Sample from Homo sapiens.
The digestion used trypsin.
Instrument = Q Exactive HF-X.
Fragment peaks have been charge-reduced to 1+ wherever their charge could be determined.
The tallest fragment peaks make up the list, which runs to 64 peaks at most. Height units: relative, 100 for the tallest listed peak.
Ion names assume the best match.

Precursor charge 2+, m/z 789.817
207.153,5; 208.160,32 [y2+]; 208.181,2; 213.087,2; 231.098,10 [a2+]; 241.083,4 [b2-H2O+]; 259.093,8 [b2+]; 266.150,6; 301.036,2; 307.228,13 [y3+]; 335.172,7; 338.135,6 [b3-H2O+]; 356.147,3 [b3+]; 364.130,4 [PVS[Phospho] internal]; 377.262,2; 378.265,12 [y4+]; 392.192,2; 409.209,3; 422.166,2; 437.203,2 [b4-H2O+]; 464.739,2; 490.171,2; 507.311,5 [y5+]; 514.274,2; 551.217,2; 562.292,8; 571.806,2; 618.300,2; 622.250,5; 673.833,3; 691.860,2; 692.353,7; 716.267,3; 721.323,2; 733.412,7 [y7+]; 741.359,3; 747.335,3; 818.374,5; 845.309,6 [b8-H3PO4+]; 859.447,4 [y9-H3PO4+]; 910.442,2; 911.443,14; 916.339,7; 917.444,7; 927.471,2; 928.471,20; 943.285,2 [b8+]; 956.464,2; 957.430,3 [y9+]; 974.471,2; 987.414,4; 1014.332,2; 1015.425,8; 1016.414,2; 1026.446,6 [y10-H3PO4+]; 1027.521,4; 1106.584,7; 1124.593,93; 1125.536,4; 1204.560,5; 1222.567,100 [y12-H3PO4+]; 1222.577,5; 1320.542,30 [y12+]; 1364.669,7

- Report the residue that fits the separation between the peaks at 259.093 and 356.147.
  Observed 97.054, residue mass 97.053, matched to proline (P).

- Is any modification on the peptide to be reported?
  Yep: phosphorylation on S5, phosphorylation on S6 and a SILAC label on K14.

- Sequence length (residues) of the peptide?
  It has 14 residues.

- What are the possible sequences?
  EEPVS[Phospho]S[Phospho]GPEEAVGK[Label:2H(4)], probability 99%